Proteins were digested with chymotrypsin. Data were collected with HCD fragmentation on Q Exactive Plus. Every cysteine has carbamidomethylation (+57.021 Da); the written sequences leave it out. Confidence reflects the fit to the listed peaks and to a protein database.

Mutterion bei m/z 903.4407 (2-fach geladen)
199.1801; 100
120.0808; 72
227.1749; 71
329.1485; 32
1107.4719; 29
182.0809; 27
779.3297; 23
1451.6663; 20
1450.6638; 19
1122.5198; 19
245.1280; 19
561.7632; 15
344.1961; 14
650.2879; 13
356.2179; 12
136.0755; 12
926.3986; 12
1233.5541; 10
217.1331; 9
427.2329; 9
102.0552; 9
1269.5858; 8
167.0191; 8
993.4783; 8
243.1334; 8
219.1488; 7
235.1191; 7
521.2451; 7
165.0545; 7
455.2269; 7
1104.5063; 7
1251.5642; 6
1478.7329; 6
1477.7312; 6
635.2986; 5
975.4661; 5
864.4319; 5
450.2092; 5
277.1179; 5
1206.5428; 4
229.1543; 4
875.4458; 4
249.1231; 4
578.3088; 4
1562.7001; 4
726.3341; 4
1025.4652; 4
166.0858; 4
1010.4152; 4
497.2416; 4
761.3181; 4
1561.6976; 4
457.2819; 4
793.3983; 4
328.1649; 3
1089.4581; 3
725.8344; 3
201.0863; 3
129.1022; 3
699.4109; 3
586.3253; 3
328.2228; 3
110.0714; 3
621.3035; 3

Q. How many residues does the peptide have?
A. The peptide is 15 residues long.

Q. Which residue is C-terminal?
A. Y (tyrosine).

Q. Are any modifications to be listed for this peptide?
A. None.

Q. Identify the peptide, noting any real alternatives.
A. LIEPFVPHSQAEEFY
Certainty: 0.99

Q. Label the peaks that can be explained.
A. {"y1": 182.08, "y2": 329.15, "y8": 1010.42, "y9": 1107.47, "y10": 1206.54, "y12": 1450.66, "y12²⁺": 725.83, "b2": 227.17, "b3": 356.22, "b6": 699.41, "b13": 1477.73, "y9-H2O": 1089.46, "y13-H2O": 1561.70, "a2": 199.18, "a3": 328.22, "int. AE": 201.09, "int. PF-CO": 217.13, "int. PH": 235.12, "int. IE": 243.13, "int. PF": 245.13, "int. EF-CO": 249.12, "int. EF": 277.12, "int. PFV": 344.20, "int. PHSQ": 450.21, "int. PHSQA": 521.25, "int. PFVPH": 578.31, "int. PHSQAE": 650.29, "imm E": 102.06, "imm H": 110.07, "imm F": 120.08, "imm Y": 136.08, "y12²⁺ 13C": 726.33, "y12 13C": 1451.67, "b13 13C": 1478.73, "y13-H2O 13C": 1562.70}

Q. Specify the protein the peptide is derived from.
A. ATP-citrate synthase (ACLY, P53396), residues 106 to 120.

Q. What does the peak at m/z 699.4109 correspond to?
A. The ion b6 gives the peak at m/z 699.4109; it corresponds to the first 6 residues (LIEPFV), charge 1+.